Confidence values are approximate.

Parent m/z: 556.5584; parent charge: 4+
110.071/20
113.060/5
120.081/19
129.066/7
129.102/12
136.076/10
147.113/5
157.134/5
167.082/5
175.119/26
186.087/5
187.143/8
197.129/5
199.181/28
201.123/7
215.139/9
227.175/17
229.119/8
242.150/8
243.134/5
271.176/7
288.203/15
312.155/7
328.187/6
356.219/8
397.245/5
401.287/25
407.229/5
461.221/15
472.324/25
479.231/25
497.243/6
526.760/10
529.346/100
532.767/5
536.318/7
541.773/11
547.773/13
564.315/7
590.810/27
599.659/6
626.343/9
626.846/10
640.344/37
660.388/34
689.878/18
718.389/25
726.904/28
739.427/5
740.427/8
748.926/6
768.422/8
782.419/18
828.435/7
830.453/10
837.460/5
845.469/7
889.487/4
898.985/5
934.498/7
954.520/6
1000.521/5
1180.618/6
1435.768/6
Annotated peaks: y(1)+ = 175.119, y(2)+ = 288.203, y(3)+ = 401.287, y(4)+ = 472.324, y(5)+ = 529.346, y(6)+ = 660.388, y(8)+ = 845.469, y(14)++ = 748.926, y(15)++ = 830.453, y(16)++ = 898.985, y(16)+++ = 599.659, y(17)++ = 934.498, b(2)+ = 227.175, b(3)+ = 356.219, b(5)+ = 564.315, b(8)+ = 954.520, b(10)+ = 1180.618, b(10)++ = 590.810, b(11)++ = 640.344, b(12)++ = 689.878, b(13)+ = 1435.768, b(13)++ = 718.389, b(14)++ = 782.419, y(2)-NH3+ = 271.176, y(8)-NH3+ = 828.435, y(12)-H2O++ = 626.343, y(12)-NH3++ = 626.846, a(2)+ = 199.181, a(5)+ = 536.318, int. GA = 129.066, int. GQ = 186.087, int. EV-CO = 201.123, int. LE-CO = 215.139, int. EV = 229.119, int. GAL = 242.150, int. LE = 243.134, int. EVV = 328.187, imm(H) = 110.071, imm(Y) = 136.076
Sequences that fit:
#1 LLEAHYARPEVVGQMGALLR 99%
Formula: C99H163N29O27S
Monoisotopic mass: 2222.1994 Da
Mass error: +2.3 ppm
Share of listed intensity explained: 72%
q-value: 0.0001
Species: Bos taurus

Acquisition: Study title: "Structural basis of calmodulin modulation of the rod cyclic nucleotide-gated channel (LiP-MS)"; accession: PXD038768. The origin of the sample is Bos taurus. Experimental condition: material: rod outer segment membranes. Protease: trypsin. Fragment spectra were generated by HCD and measured on Orbitrap Exploris 480.